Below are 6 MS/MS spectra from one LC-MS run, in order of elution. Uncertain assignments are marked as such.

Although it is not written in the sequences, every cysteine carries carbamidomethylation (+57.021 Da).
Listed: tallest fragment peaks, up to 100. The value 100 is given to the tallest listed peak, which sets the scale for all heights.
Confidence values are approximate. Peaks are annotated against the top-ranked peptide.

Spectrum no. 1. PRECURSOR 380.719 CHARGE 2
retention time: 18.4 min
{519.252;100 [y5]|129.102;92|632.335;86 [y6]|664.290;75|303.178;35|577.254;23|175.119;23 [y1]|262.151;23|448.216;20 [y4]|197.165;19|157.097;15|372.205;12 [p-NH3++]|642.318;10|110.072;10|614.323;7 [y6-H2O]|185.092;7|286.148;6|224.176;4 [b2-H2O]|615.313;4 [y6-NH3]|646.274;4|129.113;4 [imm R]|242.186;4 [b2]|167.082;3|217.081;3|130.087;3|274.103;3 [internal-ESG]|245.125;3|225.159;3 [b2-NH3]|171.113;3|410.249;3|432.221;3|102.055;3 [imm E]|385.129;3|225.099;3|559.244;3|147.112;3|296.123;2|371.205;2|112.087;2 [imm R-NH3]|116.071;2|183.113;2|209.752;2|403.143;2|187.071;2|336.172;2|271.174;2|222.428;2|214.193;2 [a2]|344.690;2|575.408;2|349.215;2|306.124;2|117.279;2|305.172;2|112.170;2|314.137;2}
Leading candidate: KIAESGR (confidence 35%) or KLAESGR (confidence 35%) or something else (confidence 30%)
These differ only by I and L, which have the same mass.

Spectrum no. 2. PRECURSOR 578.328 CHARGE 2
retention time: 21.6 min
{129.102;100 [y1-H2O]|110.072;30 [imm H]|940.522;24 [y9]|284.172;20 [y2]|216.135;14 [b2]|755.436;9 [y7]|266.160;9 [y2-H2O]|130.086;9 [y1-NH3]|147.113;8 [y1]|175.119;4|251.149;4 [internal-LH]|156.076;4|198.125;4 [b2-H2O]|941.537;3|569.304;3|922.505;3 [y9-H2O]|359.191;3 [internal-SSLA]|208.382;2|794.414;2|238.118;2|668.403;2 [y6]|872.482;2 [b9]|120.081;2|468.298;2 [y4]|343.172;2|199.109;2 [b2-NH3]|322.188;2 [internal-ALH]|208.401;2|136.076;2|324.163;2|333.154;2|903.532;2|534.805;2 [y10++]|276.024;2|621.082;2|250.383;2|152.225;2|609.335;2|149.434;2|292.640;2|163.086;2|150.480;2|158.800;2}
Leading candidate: SKGQSSLALHK (confidence 99%)
PTMs: none; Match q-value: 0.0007

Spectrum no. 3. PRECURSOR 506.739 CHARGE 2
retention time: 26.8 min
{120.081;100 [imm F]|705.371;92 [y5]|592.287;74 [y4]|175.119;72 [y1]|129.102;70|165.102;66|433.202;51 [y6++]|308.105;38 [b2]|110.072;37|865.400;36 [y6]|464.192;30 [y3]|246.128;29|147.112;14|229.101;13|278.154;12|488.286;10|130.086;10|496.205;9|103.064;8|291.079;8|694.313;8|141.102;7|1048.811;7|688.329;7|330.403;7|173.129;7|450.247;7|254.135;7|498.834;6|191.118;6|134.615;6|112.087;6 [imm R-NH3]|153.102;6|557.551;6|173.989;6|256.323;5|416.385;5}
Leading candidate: FCLKCER (confidence 99%)
PTMs: only the fixed ones; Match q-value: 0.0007

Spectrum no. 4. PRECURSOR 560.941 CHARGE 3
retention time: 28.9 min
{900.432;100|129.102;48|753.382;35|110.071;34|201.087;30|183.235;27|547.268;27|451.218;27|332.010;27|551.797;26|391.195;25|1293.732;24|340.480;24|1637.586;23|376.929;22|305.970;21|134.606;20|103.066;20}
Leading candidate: unidentified

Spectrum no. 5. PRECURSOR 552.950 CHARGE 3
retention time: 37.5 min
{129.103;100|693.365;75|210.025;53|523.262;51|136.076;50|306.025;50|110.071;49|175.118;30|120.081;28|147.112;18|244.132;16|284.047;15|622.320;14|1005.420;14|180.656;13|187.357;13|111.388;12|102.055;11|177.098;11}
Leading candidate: no confident match

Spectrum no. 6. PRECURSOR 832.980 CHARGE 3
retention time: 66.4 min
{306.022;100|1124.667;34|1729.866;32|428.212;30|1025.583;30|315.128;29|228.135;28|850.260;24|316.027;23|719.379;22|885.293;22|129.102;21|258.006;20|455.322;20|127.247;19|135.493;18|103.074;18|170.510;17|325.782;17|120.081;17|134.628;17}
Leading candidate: unidentified

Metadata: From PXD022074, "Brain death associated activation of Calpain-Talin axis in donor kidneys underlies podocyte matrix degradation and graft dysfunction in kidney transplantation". organism=Homo sapiens. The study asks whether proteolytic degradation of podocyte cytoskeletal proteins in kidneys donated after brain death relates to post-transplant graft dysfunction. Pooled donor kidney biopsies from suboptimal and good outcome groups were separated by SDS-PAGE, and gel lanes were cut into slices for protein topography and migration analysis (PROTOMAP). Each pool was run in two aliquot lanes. Experimental condition: run type: fraction series; material: kidney cortex biopsy, pooled; fraction: gel slice 19. Digestion: trypsin. Run on Q Exactive HF.